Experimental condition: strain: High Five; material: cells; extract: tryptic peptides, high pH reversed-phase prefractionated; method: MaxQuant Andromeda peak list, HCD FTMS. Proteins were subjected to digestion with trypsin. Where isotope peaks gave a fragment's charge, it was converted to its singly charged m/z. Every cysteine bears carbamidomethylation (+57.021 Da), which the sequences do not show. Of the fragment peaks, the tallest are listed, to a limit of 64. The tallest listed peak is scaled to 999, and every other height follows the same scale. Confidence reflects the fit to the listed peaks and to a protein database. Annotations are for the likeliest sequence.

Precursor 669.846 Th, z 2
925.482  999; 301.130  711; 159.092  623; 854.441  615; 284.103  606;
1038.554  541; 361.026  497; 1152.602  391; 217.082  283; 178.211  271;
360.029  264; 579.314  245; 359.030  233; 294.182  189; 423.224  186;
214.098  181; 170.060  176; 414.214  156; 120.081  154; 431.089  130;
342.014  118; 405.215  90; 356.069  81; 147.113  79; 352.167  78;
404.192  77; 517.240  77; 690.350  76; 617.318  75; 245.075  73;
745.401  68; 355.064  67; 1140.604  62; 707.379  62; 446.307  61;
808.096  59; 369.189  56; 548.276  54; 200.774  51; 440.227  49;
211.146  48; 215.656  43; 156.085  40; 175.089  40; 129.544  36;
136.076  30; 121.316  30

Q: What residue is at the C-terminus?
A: Lysine, written K.

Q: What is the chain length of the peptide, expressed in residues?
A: Length: 11 residues.

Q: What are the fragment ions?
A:
120.081,imm F
147.113,y1
159.092,imm W
284.103,b2-NH3
294.182,y2
301.130,b2
404.192,internal AFQG
405.215,y3-H2O
414.214,b3
423.224,y3
579.314,y5
690.350,y6-NH3
707.379,y6
854.441,y7
925.482,y8
1038.554,y9
1152.602,y10

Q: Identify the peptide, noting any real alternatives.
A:
- WNIAFQGVEFK, probability 0.99

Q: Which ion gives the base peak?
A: The m/z 925.482 peak is y8, meaning the last 8 residues (AFQGVEFK), charge 1+.

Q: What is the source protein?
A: von Willebrand factor A domain-containing protein 8 (LOC113501696, A0A7E5WDE9, Trichoplusia ni), residues 357 to 367.

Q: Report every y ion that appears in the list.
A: y1, y2, y3, y5, y6, y7, y8, y9 and y10.